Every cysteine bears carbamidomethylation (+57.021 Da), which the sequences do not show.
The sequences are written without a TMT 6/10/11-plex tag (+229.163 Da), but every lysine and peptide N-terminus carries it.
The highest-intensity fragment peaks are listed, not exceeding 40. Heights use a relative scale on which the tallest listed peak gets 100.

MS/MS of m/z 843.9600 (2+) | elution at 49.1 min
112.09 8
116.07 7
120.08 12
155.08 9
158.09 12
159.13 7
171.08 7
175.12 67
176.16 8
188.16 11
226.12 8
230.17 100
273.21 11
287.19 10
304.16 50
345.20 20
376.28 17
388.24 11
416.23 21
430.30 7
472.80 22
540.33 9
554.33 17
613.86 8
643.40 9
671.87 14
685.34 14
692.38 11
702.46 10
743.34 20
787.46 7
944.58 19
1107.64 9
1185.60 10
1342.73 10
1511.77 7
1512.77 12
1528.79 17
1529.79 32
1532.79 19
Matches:
* DKLEYFEER | 0.99
Modified residues: only the fixed ones
Precursor error: +1.4 ppm
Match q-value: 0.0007
Source protein: Atypical kinase COQ8A, mitochondrial (Coq8a, Q60936)
Taxon: Mus musculus
Stretches of unproven order: L3-E4, F6-E7
Fragment annotation: 112.09 [imm(R-NH3)]; 120.08 [imm(F)]; 158.09 [y1-NH3]; 175.12 [y1]; 230.17 [intact tag]; 304.16 [y2]; 345.20 [b1]; 472.80 [b4^2]; 554.33 [b5^2]; 671.87 [y8^2]; 692.38 [b7^2]; 702.46 [b2]; 743.34 [y5]; 944.58 [b4]; 1107.64 [b5]; 1342.73 [y8]

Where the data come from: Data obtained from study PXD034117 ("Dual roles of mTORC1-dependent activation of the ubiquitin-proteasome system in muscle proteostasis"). Organism of origin: Mus musculus. Experimental condition: material: skeletal muscle. Protein cleavage by trypsin. Instrument of acquisition: Q Exactive HF.